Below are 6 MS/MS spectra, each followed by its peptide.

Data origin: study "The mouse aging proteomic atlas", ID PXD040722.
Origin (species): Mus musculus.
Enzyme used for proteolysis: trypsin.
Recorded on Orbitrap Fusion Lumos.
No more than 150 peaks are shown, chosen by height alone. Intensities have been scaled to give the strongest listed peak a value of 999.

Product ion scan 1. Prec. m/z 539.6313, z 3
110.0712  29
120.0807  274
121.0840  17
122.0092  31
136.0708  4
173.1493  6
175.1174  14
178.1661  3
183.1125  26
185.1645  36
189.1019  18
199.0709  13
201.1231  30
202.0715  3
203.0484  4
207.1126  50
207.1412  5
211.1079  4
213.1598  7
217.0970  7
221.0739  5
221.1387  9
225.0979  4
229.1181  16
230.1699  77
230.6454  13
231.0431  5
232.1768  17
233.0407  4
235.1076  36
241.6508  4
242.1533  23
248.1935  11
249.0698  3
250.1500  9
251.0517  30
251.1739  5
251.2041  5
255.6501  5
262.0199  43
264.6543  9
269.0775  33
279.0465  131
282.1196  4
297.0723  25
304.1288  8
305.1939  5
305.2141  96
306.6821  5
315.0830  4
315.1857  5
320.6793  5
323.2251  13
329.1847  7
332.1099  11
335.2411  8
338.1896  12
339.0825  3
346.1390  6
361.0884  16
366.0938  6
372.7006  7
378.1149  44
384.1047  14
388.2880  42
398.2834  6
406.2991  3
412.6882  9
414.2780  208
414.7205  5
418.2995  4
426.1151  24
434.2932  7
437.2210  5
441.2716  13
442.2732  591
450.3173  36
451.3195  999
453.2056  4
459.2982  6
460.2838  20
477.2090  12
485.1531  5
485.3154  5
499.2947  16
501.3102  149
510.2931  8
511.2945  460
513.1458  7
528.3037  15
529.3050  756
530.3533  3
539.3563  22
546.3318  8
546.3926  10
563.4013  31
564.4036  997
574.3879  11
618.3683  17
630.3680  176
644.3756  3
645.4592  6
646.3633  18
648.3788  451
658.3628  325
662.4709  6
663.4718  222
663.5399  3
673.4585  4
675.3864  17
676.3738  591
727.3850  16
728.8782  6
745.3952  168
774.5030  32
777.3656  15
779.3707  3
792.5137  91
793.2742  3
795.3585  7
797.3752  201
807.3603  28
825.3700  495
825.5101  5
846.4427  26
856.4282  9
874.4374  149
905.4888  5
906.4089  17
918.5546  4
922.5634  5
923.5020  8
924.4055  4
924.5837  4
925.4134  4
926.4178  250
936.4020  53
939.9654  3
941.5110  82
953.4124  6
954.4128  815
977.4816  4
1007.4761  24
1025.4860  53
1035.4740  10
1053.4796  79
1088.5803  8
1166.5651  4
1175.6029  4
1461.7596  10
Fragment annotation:
  451.3195 y1
  564.4036 y2
  954.4128 b5
  529.3050 b2
  442.2732 b1
  676.3738 b3
  825.3700 b4
  511.2945 b2-H2O
  648.3788 a3
  658.3628 b3-H2O
  120.0807 imm. F
  926.4178 a5
  663.4718 y3
  414.2780 a1
  797.3752 a4
  501.3102 a2
  279.0465 internal C[+45.9877]E
  305.2141 whole tag
  792.5137 y4
  941.5110 y5
  1053.4796 b6
  936.4020 b5-H2O
  1025.4860 a6
  207.1126 internal SF-CO
  378.1149 internal C[+45.9877]EV
  185.1645 internal VL-CO
  235.1076 internal SF
  269.0775 internal FC[+45.9877]-CO
  774.5030 y4-H2O
  201.1231 internal EV-CO
  251.0517 internal C[+45.9877]E-CO
  110.0712 imm. H
  807.3603 b4-H2O
  297.0723 internal FC[+45.9877]
  426.1151 internal FC[+45.9877]E
  121.0840 imm. F 13C
  229.1181 internal EV
  384.1047 internal SFC[+45.9877]
  1035.4740 b6-H2O
  546.3926 y2-H2O
  1088.5803 y6
  923.5020 y5-H2O
  213.1598 internal VL
  217.0970 internal SF-H2O
  434.2932 y1-NH3
  513.1458 internal SFC[+45.9877]E
  366.0938 internal SFC[+45.9877]-H2O
  645.4592 y3-H2O
  211.1079 internal EV-H2O
  1175.6029 y7
  1166.5651 b7
Top hit: [+304.2071]-HSFC[+45.9877]EVLK[+304.2071] (0.90)

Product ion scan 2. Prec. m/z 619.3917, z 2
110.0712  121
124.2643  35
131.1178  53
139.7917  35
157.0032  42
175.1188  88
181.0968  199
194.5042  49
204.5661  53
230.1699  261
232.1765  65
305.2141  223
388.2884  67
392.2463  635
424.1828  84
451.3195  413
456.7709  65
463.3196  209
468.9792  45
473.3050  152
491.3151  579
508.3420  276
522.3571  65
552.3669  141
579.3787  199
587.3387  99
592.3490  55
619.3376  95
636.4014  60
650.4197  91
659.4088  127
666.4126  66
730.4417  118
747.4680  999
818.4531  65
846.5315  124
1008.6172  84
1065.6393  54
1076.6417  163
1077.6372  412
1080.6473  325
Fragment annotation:
  747.4680 y5
  392.2463 b1
  491.3151 b2
  451.3195 y1
  508.3420 y2
  305.2141 whole tag
  463.3196 a2
  579.3787 y3
  473.3050 b2-H2O
  659.4088 b4
  846.5315 y6
  730.4417 b5
  650.4197 y4
Top hit: (tmtpro)-SVPAAGK(tmtpro) (0.99)

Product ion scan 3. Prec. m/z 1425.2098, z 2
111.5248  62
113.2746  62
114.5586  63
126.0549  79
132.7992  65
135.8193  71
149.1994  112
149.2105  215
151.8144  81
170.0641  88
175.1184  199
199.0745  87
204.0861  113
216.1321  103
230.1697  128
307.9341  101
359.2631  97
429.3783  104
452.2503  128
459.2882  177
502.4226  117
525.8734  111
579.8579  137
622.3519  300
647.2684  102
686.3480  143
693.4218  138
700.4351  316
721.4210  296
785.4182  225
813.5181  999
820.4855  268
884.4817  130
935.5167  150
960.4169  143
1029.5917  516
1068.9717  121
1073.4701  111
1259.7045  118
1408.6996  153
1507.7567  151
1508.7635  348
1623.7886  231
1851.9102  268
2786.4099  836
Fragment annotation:
  813.5181 y7
  1029.5917 y9
  700.4351 y6
  622.3519 b3-CH4SO
  721.4210 b4-CH4SO
  820.4855 b5-CH4SO
  785.4182 b4
  175.1184 y1
  459.2882 b2-CH4SO
  1507.7567 y13
  935.5167 b6-CH4SO
  686.3480 b3
  884.4817 b5
  452.2503 b1
Top hit: (tmtpro)-M(ox)AYVVDLDDEYADTDIPTTLIR (0.90)

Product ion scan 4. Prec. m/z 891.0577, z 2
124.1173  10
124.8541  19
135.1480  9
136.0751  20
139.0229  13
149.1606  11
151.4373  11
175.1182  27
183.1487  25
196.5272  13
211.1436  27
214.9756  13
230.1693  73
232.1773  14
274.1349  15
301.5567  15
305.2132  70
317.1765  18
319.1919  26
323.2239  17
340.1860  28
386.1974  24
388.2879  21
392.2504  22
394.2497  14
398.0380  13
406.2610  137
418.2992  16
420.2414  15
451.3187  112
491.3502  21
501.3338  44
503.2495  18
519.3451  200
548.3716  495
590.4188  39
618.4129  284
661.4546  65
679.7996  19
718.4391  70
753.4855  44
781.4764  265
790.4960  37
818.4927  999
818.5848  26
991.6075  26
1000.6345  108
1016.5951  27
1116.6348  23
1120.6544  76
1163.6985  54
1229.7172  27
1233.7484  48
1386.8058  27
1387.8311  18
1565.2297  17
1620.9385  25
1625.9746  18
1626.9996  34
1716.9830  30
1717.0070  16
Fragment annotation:
  548.3716 y2
  618.4129 b3
  781.4764 b4
  519.3451 b2
  406.2610 b1
  451.3187 y1
  1000.6345 y6
  1120.6544 b7
  305.2132 whole tag
  661.4546 y3
  1163.6985 y7
  1233.7484 b8
  753.4855 a4
  501.3338 b2-H2O
  590.4188 a3
  790.4960 y4
  340.1860 internal PLE
  211.1436 internal PL
  991.6075 b6
  183.1487 internal PL-CO
  491.3502 a2
  136.0751 imm. Y
  503.2495 internal YPLE
  135.1480 reporter ion
Top hit: (tmtpro)-TLVYPLELPK(tmtpro) (0.99)

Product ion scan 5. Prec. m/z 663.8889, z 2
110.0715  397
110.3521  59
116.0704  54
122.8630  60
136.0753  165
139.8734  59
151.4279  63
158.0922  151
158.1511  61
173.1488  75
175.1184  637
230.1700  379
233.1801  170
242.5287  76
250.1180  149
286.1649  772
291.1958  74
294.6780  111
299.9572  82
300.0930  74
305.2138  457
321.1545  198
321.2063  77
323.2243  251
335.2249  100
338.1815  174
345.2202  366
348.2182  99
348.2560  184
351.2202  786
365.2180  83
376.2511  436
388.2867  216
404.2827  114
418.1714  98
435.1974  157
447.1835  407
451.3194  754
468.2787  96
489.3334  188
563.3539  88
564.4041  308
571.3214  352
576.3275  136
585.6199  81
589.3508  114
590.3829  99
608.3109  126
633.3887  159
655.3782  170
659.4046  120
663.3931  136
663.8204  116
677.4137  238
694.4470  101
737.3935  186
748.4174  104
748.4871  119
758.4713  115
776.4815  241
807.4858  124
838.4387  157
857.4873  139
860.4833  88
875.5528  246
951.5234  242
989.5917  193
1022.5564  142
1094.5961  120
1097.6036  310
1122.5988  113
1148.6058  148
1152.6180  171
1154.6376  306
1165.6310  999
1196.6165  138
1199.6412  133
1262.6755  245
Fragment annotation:
  175.1184 y1
  305.2138 whole tag
  376.2511 b1
  875.5528 b6
  951.5234 y8
  776.4815 b5
  677.4137 b4
  321.1545 y2-NH3
  989.5917 b7
  489.3334 b2
  737.3935 y6
  348.2560 a1
  338.1815 y2
  655.3782 precursor-NH3^2
  136.0753 imm. Y
  838.4387 y7
  435.1974 y3-NH3
  158.0922 y1-NH3
  659.4046 b4-H2O
  748.4871 a5
  758.4713 b5-H2O
  590.3829 b3
Top hit: (tmtpro)-ALTSVVNYR (0.99)

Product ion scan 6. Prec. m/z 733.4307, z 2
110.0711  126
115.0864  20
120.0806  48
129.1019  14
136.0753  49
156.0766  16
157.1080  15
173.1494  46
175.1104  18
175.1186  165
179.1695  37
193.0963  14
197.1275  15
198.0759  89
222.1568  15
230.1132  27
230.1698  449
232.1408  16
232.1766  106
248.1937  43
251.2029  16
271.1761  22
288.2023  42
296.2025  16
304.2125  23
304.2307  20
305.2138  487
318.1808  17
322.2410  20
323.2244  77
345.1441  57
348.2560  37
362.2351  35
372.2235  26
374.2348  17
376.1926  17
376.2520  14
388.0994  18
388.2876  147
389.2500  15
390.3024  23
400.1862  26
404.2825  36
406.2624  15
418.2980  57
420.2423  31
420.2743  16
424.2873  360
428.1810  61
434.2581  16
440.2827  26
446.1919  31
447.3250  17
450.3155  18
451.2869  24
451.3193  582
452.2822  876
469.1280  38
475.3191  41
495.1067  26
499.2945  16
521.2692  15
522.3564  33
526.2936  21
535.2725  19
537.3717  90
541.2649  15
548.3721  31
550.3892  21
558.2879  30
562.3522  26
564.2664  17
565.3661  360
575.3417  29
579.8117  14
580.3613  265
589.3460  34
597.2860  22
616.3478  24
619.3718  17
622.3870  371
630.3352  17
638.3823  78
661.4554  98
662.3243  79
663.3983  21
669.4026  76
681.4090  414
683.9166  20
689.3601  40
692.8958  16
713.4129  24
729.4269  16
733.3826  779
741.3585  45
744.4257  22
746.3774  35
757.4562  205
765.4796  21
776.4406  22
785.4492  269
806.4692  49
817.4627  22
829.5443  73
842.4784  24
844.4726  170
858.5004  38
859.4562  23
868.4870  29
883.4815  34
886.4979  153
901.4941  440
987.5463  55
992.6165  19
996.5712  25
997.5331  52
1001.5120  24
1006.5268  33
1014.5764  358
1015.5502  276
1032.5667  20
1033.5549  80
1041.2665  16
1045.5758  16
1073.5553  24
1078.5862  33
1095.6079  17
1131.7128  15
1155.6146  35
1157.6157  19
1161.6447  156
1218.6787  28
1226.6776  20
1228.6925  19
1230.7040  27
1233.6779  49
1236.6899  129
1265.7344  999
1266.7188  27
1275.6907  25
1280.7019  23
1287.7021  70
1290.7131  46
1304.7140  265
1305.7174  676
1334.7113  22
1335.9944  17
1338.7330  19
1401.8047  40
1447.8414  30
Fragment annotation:
  452.2822 b1
  451.3193 y1
  305.2138 whole tag
  901.4941 y5
  681.4090 y3
  622.3870 b3
  565.3661 b2
  424.2873 a1
  1014.5764 y6
  785.4492 b4
  580.3613 y2
  757.4562 a4
  844.4726 y4
  886.4979 b5
  537.3717 a2
  997.5331 b6-H2O
  136.0753 imm. Y
  120.0806 imm. F
  858.5004 a5
  883.4815 y5-H2O
  868.4870 b5-H2O
  562.3522 y2-H2O
  996.5712 y6-H2O
  663.3983 y3-H2O
Top hit: (tmtpro)-FLGYTEK(tmtpro) (0.99)